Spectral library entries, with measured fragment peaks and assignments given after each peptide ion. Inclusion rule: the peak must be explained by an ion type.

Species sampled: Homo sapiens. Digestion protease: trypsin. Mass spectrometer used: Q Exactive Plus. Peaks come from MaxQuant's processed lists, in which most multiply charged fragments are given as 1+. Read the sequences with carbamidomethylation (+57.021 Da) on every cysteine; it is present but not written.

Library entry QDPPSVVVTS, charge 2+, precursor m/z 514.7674
72.082	100	Imm-V
74.061	36	Imm-T
84.045	9	Imm-Q-NH3
101.071	8	a1
106.050	9	y1
189.087	15	y2-H2O
207.098	32	y2
216.098	6	a2
226.082	4	b2-H2O
244.093	5	b2
284.161	4	internal PSV
324.119	4	b3-NH3
381.213	16	internal PPSV
383.229	5	internal PSVV
480.284	25	internal PPSVV
579.353	6	internal PPSVVV
606.290	12	b6-H2O
624.300	22	b6
705.354	8	b7-H2O
723.367	21	b7
Chance of being right: 99%

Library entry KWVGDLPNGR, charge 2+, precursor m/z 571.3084
84.082	100	Imm-K-NH3
86.097	29	Imm-L/I
101.108	10	a1
158.093	4	y1-NH3
159.092	24	Imm-W
175.120	19	y1
298.156	19	b2-NH3
315.182	5	b2
414.251	6	b3
426.211	12	y4-NH3
443.237	19	y4
556.321	86	y5
671.354	6	y6
728.371	39	y7
827.439	64	y8
1013.517	37	y9
Chance of being right: 99%